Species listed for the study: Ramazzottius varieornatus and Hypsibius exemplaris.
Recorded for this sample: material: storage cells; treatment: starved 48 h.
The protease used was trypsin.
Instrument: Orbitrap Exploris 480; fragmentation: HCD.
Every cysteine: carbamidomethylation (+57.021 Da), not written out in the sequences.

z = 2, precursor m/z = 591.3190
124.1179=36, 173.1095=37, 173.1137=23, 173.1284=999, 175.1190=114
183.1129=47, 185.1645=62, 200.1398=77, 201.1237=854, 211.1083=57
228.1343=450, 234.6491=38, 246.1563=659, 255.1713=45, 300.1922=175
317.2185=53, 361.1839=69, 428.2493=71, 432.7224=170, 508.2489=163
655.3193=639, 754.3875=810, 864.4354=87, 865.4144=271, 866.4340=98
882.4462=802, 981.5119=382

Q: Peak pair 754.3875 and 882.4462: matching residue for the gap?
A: Subtraction gives 128.0587, which matches the residue mass of glutamine (Q) (128.0586).

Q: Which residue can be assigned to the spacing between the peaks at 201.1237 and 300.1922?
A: The residue matching the gap of 99.0685 is valine (V), residue mass 99.0684.

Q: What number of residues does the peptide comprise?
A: 10 residues long.

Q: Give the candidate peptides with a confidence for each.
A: SLVQVFFDAR
Assignment confidence: 99%
Competing matches: n/a

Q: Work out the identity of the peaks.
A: 175.1190 = y1+, 246.1563 = y2+, 361.1839 = y3+, 508.2489 = y4+, 655.3193 = y5+, 754.3875 = y6+, 882.4462 = y7+, 981.5119 = y8+, 201.1237 = b2+, 300.1922 = b3+, 428.2493 = b4+, 864.4354 = y7-H2O+, 865.4144 = y7-NH3+, 432.7224 = y7-H2O++, 183.1129 = b2-H2O+, 173.1284 = a2+, 200.1398 = VQ-CO internal, 228.1343 = VQ internal

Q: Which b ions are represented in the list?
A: b2, b3 and b4.

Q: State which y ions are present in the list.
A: y1, y2, y3, y4, y5, y6, y7 and y8.